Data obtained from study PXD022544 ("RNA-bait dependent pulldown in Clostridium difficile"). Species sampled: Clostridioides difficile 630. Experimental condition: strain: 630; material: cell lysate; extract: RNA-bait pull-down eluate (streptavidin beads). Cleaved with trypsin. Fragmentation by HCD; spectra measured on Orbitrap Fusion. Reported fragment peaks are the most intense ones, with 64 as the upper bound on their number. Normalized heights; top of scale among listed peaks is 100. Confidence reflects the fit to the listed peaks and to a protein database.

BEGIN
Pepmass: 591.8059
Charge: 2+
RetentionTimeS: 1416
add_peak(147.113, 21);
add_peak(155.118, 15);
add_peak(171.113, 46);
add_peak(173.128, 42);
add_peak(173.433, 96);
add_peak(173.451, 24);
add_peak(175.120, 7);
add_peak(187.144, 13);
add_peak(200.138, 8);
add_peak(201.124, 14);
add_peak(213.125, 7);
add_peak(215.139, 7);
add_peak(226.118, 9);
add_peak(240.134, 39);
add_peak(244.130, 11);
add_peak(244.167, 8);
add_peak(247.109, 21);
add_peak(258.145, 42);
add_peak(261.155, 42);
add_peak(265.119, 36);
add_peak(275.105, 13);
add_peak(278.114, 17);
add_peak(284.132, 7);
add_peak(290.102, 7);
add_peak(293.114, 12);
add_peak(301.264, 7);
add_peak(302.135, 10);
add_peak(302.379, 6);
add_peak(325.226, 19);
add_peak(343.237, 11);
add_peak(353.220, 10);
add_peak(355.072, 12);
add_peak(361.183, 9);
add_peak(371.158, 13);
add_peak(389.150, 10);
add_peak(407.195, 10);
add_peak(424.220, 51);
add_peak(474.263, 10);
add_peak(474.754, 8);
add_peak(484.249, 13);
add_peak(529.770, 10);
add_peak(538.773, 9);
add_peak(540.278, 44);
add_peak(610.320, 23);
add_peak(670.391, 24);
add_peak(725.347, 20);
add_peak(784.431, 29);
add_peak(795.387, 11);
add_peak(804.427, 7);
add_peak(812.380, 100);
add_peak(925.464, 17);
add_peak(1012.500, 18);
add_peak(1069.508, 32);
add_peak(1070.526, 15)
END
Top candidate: LGSISDSVYNK [99%]
Modified residues: none
Calculated monoisotopic mass: 1181.5928 Da
Error: +3.7 ppm
Bonds covered: 9 of 10
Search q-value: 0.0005
Measured neutral mass: 1181.597 Da
Residues whose order the peaks leave open: S7-V8
Matched peaks:
- y1, 147.113
- y2, 261.155
- y3, 424.220
- y5, 610.320
- y6, 725.347
- y7, 812.380
- y8, 925.464
- y9, 1012.500
- y10, 1069.508
- b2, 171.113
- b3, 258.145
- y2-NH3, 244.130
- y3-NH3, 407.195
- b3-H2O, 240.134
- b4-H2O, 353.220
- int(SI-CO), 173.128
- int(SI), 201.124
- int(YN), 278.114
- int(DSV), 302.135